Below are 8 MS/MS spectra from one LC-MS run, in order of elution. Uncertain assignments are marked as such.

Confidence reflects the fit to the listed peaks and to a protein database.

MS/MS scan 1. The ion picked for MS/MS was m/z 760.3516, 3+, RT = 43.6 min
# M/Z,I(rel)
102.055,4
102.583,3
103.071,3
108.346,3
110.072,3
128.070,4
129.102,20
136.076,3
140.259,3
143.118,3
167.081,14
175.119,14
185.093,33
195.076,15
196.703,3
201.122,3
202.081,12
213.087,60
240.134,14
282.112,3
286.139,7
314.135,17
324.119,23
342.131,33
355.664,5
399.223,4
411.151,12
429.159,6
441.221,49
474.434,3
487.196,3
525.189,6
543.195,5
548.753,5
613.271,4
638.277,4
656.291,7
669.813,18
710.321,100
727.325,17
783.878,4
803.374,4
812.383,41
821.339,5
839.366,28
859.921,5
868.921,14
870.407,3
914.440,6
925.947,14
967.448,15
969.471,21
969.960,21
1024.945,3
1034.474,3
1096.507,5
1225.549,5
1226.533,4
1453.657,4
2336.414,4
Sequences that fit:
1. (+26)-EGESNLGLDLEEKEPGDHER, 0.85
2. other, 0.15
Precursor mass error: -0.9 ppm | Explained intensity: 83% | Backbone bonds with an ion: 16 of 19 | Order not shown by the fragments: E1-G2, G16-D17, H18-E19
Annotated peaks:
imm. E: 102.06
imm. H: 110.07
a1: 128.07
y1: 175.12
a2: 185.09
b2-H2O: 195.08
internal-SN: 202.08
b2: 213.09
internal-GLD: 286.14
a3: 314.14
b3-H2O: 324.12
b3: 342.13
y6(2+): 355.66
internal-LGLD: 399.22
b4-H2O: 411.15
b4: 429.16
y3: 441.22
b5-H2O: 525.19
b5: 543.20
y9(2+): 548.75
y5: 613.27
b6-H2O: 638.28
b6: 656.29
y11(2+): 669.81
y6: 710.32
y12(2+): 727.33
y13(2+): 783.88
y14-H2O(2+): 803.37
y14(2+): 812.38
y7-H2O: 821.34
y7: 839.37
y15-H2O(2+): 859.92
y15(2+): 868.92
y16(2+): 925.95
y8: 967.45
y17(2+): 969.47
y9: 1096.51
y10: 1225.55
y12: 1453.66

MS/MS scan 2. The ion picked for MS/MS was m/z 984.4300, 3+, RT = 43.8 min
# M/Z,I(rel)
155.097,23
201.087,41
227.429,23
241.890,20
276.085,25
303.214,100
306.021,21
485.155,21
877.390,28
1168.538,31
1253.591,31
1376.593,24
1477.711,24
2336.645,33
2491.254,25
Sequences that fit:
1. AEDEEETTFRMESNLYQDQSEDKR picked at isotope +1, 0.60
2. other, 0.40
Annotated peaks:
b2: 201.09
y2: 303.21
y7: 877.39
y9: 1168.54

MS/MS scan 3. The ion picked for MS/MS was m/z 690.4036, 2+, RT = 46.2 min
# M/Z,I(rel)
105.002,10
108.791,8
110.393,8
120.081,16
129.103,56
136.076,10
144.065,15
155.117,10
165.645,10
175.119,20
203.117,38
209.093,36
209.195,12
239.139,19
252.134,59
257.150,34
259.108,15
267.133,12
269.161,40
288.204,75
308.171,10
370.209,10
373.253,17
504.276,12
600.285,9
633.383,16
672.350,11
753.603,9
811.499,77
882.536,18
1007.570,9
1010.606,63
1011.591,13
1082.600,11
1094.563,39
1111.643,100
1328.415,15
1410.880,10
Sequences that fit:
1. (+26)-NKTGAAPIIDVVR, 0.70
2. other, 0.30
Annotated peaks:
y1: 175.12
b2-NH3: 252.13
b2: 269.16
b3: 370.21
y3: 373.25
b10(2+): 504.28
y7: 811.50
y8: 882.54
b10: 1007.57
y10: 1010.61
y11: 1111.64

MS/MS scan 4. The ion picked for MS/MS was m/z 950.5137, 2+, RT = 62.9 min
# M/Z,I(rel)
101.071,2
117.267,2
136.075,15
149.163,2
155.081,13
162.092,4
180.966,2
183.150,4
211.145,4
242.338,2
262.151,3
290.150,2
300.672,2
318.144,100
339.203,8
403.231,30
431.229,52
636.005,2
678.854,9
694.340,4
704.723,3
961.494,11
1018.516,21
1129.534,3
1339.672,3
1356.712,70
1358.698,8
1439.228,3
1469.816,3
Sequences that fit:
1. (+26)-AGYIIPLQGPGLTTTESR, 0.40
2. other, 0.60
Annotated peaks:
imm. Q: 101.07
imm. Y: 136.08
b2: 155.08
internal-IP-CO: 183.15
internal-IP: 211.15
y2: 262.15
a3: 290.15
b3: 318.14
internal-PLQ: 339.20
a4: 403.23
b4: 431.23
y13(2+): 678.85
y6: 694.34
y9: 961.49
y10: 1018.52
y13: 1356.71

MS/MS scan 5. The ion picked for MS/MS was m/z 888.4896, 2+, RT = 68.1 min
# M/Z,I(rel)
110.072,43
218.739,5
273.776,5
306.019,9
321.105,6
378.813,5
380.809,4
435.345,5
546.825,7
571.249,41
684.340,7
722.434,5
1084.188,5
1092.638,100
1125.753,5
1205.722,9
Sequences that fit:
1. (ac)-DYLHLPPEIVPATLR, 0.30
2. other, 0.70
Annotated peaks:
imm. H: 110.07
b2: 321.11
y10(2+): 546.83
b4: 571.25
b5: 684.34
y10: 1092.64
y11: 1205.72

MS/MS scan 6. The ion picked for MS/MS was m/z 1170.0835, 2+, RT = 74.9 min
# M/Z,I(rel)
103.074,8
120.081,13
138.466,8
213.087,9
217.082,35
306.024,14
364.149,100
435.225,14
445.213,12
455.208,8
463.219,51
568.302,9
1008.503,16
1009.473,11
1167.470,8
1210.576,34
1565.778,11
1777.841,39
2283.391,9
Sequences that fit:
1. SEFVVPDLELPSW(ox)LTTGNYR, 0.35
2. other, 0.65
Annotated peaks:
imm. F: 120.08
internal-PD: 213.09
b2: 217.08
b3: 364.15
a4: 435.23
b4-H2O: 445.21
internal-PDLE: 455.21
b4: 463.22
y8-H2O: 1008.50
y8-NH3: 1009.47
y10: 1210.58
y13: 1565.78
y15: 1777.84

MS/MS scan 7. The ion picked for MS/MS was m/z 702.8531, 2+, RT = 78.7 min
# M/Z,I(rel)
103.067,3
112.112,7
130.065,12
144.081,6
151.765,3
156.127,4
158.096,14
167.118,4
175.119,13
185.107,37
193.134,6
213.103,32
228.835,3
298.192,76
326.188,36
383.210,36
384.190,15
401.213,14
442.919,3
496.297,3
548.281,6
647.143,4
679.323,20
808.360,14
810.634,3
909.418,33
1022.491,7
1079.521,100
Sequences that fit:
1. (+26)-LWGLTEMFPER, 0.85
2. other, 0.15
Precursor mass error: +0.6 ppm | Explained intensity: 74% | Backbone bonds with an ion: 8 of 10 | Order not shown by the fragments: L1-W2, P9-E10
Annotated peaks:
a1: 112.11
y1: 175.12
a2: 298.19
b2: 326.19
b3: 383.21
y3-NH3: 384.19
y3: 401.21
b4: 496.30
y4: 548.28
y5: 679.32
y6: 808.36
y7: 909.42
y8: 1022.49
y9: 1079.52

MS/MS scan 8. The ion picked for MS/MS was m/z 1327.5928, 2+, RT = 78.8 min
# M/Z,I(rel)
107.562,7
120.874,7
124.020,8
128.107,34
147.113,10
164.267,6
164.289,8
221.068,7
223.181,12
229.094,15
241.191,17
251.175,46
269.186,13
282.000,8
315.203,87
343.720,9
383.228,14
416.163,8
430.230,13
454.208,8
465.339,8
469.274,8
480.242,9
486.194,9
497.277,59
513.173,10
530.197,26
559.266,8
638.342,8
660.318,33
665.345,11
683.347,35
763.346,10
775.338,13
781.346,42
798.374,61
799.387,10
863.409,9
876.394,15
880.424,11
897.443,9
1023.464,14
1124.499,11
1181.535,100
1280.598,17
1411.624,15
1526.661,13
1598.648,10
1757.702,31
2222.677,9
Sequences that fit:
1. (ac)-LLNNWDVC(cam)ADMVGTFTDTEDPAK, 0.90
Formula: C114H172N28O41S2 | Precursor mass error: +1.3 ppm | Explained intensity: 82% | Backbone bonds with an ion: 19 of 22 | Order not shown by the fragments: L1-L2, C8-A9, P21-A22
Annotated peaks:
a1: 128.11
y1: 147.11
internal-NN: 229.09
a2: 241.19
b2-H2O: 251.18
b2: 269.19
y3: 315.20
b3: 383.23
y4: 430.23
a4: 469.27
b4-NH3: 480.24
b4: 497.28
internal-NNWD: 530.20
y5: 559.27
y6: 660.32
b5-H2O: 665.35
b5: 683.35
y7: 775.34
b6-NH3: 781.35
b6: 798.37
y8: 876.39
b7-NH3: 880.42
b7: 897.44
y9: 1023.46
y10: 1124.50
y11: 1181.54
y12: 1280.60
y13: 1411.62
y14: 1526.66
y16: 1757.70

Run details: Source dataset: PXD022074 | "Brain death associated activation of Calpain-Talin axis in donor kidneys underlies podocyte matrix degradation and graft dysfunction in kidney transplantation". Source species: Homo sapiens. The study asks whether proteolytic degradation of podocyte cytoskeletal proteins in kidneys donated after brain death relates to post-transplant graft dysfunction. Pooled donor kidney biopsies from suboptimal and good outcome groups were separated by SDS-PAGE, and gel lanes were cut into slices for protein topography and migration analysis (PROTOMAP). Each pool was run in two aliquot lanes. Sample details: run type: fraction series; material: kidney cortex biopsy, pooled; fraction: gel slice 21. Enzymatic digestion was performed using trypsin. MS used: Q Exactive HF.